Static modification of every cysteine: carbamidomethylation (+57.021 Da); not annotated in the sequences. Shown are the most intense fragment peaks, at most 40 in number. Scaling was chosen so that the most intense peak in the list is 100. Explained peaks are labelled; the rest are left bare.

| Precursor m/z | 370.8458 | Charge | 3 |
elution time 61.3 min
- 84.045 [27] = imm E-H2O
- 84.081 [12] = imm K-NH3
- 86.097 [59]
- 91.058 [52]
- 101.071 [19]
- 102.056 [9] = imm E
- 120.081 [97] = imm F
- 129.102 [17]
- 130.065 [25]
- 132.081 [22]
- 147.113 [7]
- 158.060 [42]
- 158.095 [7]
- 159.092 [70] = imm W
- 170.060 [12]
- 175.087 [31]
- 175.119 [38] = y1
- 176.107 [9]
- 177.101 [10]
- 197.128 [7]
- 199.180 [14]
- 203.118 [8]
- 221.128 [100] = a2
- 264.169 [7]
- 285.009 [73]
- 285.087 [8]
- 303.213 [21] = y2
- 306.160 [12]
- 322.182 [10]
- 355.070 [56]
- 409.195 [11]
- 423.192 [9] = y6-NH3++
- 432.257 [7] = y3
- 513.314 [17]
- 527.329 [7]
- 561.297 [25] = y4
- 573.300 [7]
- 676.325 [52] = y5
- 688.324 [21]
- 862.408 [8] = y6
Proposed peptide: TFWDEEKR [99%]
Modifications: none
Calculated mass: 1109.5142 Da
Precursor mass error: +1.3 ppm
Bonds covered: 6 of 7
Residues the ladder does not order: T1-F2

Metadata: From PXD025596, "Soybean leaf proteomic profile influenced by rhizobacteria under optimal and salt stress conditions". Organism: Glycine max. Sample details: material: leaf; setting: growth chamber, vermiculite; time: 28 days after planting. For digestion, trypsin was used. The peptides were measured on Q Exactive HF.